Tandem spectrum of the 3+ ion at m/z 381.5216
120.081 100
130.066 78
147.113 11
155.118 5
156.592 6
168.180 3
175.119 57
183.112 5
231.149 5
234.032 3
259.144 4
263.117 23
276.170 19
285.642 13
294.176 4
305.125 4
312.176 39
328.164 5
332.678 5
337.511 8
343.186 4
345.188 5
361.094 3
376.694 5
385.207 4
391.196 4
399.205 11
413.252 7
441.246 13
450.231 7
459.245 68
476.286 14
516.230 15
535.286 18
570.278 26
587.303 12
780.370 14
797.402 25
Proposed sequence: KFS[Phospho]LQFHR
Certainty: very high
PTMs: phosphorylation on S3
Calculated monoisotopic mass: 1141.5434 Da
Backbone bonds with an ion: 5 of 7
Organism: Homo sapiens
Annotation:
120.081  Imm-F
156.592  y2(2+)
175.119  y1
259.144  b2-NH3
276.170  b2
285.642  y4-NH3(2+)
312.176  y2
345.188  b3-H3PO4
385.207  y6-H3PO4(2+)
459.245  y3
570.278  y4-NH3
587.303  y4

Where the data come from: The sample was prepared from Homo sapiens. Conditions of this sample: material: cancer cell line. Proteins were proteolysed with trypsin. The instrument used was Q Exactive Plus.